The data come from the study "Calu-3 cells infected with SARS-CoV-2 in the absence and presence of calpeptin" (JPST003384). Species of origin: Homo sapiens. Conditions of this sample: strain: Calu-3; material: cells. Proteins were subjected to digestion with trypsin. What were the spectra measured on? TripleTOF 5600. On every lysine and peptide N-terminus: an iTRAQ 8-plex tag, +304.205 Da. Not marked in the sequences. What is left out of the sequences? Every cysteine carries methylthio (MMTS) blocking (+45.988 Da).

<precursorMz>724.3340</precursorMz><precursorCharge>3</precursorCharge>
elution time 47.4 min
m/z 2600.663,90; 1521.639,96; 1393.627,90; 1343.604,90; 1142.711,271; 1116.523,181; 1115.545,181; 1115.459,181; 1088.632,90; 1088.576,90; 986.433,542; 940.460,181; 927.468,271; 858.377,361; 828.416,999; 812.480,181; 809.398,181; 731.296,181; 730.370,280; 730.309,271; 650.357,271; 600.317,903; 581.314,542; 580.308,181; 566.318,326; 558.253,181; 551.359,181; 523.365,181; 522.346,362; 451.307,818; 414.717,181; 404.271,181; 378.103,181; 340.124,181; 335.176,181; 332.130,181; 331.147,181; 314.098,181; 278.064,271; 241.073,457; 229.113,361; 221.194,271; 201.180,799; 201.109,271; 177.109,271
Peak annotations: 600.317 is y2 | 828.416 is y4 | 581.314 is b2 | 730.309 is b3 | 858.377 is b4 | 986.433 is b5 | 1115.459 is b6 | 1343.604 is b8
Best hit: EFCQQEVEPMCK
Match confidence: 99%
Also possible: none
Mods: only the fixed ones | Calculated monoisotopic mass: 2169.9851 Da | Mass error: -2.3 ppm | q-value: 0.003 | Protein match: Ubiquitin thioesterase OTUB1 (OTUB1, Q96FW1) | Position in protein: 202-213 | Order not fixed by the main ion series: E1-F2, V7-E8, P9-M10, C11-K12